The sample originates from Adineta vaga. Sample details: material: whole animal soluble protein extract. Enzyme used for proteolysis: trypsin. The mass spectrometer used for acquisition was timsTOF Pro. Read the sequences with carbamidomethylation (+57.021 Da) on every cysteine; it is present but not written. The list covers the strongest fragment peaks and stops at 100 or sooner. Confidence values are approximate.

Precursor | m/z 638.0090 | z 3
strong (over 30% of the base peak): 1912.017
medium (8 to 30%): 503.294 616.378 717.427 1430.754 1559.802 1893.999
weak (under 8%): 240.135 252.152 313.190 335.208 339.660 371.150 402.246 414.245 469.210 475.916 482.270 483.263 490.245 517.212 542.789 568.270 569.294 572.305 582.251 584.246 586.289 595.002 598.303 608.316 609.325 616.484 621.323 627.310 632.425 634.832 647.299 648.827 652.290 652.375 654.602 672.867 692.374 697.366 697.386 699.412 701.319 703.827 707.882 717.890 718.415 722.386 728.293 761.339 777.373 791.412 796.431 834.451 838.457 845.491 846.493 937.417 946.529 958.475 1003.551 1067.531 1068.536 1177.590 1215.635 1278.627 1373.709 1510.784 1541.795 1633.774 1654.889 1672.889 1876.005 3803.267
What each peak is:
mz,ion
402.25,y3
503.29,y4
252.15,y4++
616.38,y5
717.43,y6
845.49,y7
946.53,y8
1003.55,y9
1215.64,y11
608.32,y11++
1430.75,y13
1559.80,y14
1672.89,y15
240.14,b2
482.27,b4
569.29,b5
697.39,b6
1067.53,b10
598.30,b11++
648.83,b12++
1510.78,b14
699.41,y6-H2O
414.25,y7-H2O++
1541.80,y14-H2O
1654.89,y15-H2O
335.21,b3-H2O
1177.59,b11-H2O
1278.63,b12-H2O
1912.02,precursor
313.19,SKP internal
Candidate sequences: {"[-17.0265]-QKIESKPDGTQTLTINR": "confident, 99%"}
Mods: cyclisation to pyroglutamate on the N-terminus | Formula: C81H138N24O29 | Calculated mass: 1911.0062 Da | Intensity explained: 66% | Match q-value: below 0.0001 | Neutral mass: 1911.005 Da